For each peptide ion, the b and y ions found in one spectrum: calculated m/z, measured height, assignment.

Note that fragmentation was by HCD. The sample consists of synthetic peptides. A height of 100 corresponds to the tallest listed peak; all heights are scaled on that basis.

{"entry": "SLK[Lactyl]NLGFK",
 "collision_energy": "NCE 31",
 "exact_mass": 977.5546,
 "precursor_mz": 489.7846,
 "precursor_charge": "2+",
 "mz": [147.113,201.123,258.145,294.181,351.203,389.727,401.239,446.269,464.287,515.282,578.330,628.366,778.446,891.530],
 "intensity": [32,36,2,17,16,24,11,29,15,2,52,2,100,7],
 "ann": ["y1","b2","b4++","y2","y3","y6++","b3","y7++","y4","b4","y5","b5","y6","y7"]}

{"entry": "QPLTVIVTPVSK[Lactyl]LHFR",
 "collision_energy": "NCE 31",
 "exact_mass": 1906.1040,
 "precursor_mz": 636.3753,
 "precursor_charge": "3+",
 "mz": [175.119,226.119,230.127,322.187,430.243,440.250,459.246,528.303,539.319,572.330,578.827,628.362,652.403,772.446,784.962,859.478,1055.600,1156.647,1255.716,1368.800],
 "intensity": [57,10,3,25,13,8,30,100,42,66,54,19,15,27,12,97,83,27,8,3],
 "ann": ["y1","b2","y3++","y2","y6++","b4","y3","y8++","b5","y4","y9++","y10++","b6","y5","y13++","y6","y8","y9","y10","y11"]}

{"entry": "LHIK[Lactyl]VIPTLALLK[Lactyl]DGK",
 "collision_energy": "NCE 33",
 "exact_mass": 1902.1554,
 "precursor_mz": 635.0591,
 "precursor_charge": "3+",
 "mz": [147.113,204.134,251.150,282.679,319.161,364.234,388.755,519.277,564.350,632.361,663.419,745.445,776.503,816.483,929.567,974.603,1030.614,1127.667,1158.724],
 "intensity": [32,20,31,12,39,23,8,62,59,70,98,49,100,74,30,21,10,22,8],
 "ann": ["y1","y2","b2","b4++","y3","b3","b6++","y4","b4","y5","b5","y6","b6","y7","y8","b8","y9","y10","b10"]}

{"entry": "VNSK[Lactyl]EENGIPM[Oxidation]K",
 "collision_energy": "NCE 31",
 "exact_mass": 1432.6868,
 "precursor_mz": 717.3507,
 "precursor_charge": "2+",
 "mz": [147.113,214.119,294.148,301.151,391.201,504.285,561.307,567.279,610.795,630.309,667.816,675.349,759.352,804.392,873.395,930.416,933.435,1220.583,1334.626],
 "intensity": [7,23,4,10,100,1,5,1,1,1,1,7,2,7,1,7,8,7,2],
 "ann": ["y1","b2","y2","b3","y3","y4","y5","y9++","y10++","b5","y11++","y6","b6","y7","b7","b8","y8","y10","y11"]}

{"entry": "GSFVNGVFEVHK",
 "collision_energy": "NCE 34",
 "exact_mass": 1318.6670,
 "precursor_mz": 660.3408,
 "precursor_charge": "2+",
 "mz": [145.061,147.113,284.172,292.129,383.240,391.198,408.224,465.246,505.241,512.283,514.780,562.262,659.351,758.420,815.441,929.484,1028.552,1173.569,1175.621],
 "intensity": [5,16,67,38,27,6,1,2,2,12,4,2,75,11,50,100,31,2,4],
 "ann": ["b2","y1","y2","b3","y3","b4","y7++","y8++","b5","y4","y9++","b6","y5","y6","y7","y8","y9","b11","y10"]}

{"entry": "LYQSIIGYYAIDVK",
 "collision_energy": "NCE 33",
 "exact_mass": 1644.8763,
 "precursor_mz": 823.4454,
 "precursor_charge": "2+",
 "mz": [147.113,246.181,277.155,361.208,405.213,474.292,492.245,545.329,708.393,871.456,928.477,1041.562,1154.646,1241.678,1369.736],
 "intensity": [28,43,34,34,30,24,22,32,28,23,100,97,21,51,7],
 "ann": ["y1","y2","b2","y3","b3","y4","b4","y5","y6","y7","y8","y9","y10","y11","y12"]}

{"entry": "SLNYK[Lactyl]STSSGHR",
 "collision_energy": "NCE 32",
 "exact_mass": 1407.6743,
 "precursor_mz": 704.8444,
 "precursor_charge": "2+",
 "mz": [175.119,201.123,312.178,315.166,366.175,369.199,383.193,456.231,466.233,478.230,543.263,547.765,604.786,644.311,661.328,678.346,731.343,765.378,866.425,931.459,953.457,1094.522,1097.511,1208.565,1234.570,1321.650],
 "intensity": [20,29,6,37,1,7,1,11,5,20,16,12,16,30,5,7,100,1,1,54,1,26,1,19,1,1],
 "ann": ["y1","b2","y2","b3","y7++","y3","b6++","y4","y8++","b4","y5","y9++","y10++","y6","y11++","b5","y7","b6","b7","y8","b8","y9","b10","y10","b11","y11"]}

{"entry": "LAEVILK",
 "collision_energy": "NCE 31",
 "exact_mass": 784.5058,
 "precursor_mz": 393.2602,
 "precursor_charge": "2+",
 "mz": [147.113,185.128,236.678,260.197,314.171,373.281,413.239,472.349,526.324,601.392,672.429],
 "intensity": [36,59,1,46,7,17,25,20,10,84,100],
 "ann": ["y1","b2","y4++","y2","b3","y3","b4","y4","b5","y5","y6"]}

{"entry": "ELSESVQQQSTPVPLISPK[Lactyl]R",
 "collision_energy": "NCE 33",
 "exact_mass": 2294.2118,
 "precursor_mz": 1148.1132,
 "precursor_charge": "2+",
 "mz": [175.119,243.134,330.166,472.288,559.320,645.309,672.404,773.368,785.488,882.541,901.426,1078.662,1179.710,1266.742,1394.800,1522.859,1650.917,1837.018],
 "intensity": [24,6,5,26,60,3,13,5,3,100,5,94,24,46,27,22,20,4],
 "ann": ["y1","b2","b3","y3","y4","b6","y5","b7","y6","y7","b8","y9","y10","y11","y12","y13","y14","y16"]}

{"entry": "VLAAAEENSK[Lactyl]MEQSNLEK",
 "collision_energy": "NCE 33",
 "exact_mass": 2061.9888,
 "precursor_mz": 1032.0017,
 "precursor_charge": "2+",
 "mz": [147.113,213.160,276.155,284.197,355.234,590.314,847.416,978.456,1178.572,1379.647],
 "intensity": [51,100,28,60,33,29,74,78,43,31],
 "ann": ["y1","b2","y2","b3","b4","y5","y7","y8","y9","y11"]}

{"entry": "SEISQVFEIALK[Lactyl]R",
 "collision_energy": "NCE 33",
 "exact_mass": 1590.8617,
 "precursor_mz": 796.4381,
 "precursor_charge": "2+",
 "mz": [175.119,217.082,330.166,375.235,401.245,417.198,488.319,545.257,559.356,644.325,672.440,791.393,801.483,920.436,948.551,1047.620,1175.678,1262.710,1375.794],
 "intensity": [16,53,18,10,1,7,13,5,28,5,25,1,28,1,100,50,18,43,6],
 "ann": ["y1","b2","b3","y2","y6++","b4","y3","b5","y4","b6","y5","b7","y6","b8","y7","y8","y9","y10","y11"]}

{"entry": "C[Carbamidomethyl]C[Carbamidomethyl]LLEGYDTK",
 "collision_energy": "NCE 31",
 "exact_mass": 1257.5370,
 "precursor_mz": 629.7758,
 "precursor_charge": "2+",
 "mz": [147.113,248.160,321.069,363.187,434.153,526.251,547.237,583.272,676.279,712.315,733.301,825.399,938.483,1098.514],
 "intensity": [100,22,79,27,35,19,3,40,3,38,4,46,46,21],
 "ann": ["y1","y2","b2","y3","b3","y4","b4","y5","b5","y6","b6","y7","y8","y9"]}

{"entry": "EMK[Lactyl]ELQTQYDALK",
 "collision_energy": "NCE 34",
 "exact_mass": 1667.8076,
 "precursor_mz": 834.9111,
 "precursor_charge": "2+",
 "mz": [147.113,260.197,331.234,446.261,461.206,590.249,609.324,737.383,838.430,966.489,1079.573,1208.616,1408.732],
 "intensity": [100,91,33,29,58,10,33,20,61,42,67,36,15],
 "ann": ["y1","y2","y3","y4","b3","b4","y5","y6","y7","y8","y9","y10","y11"]}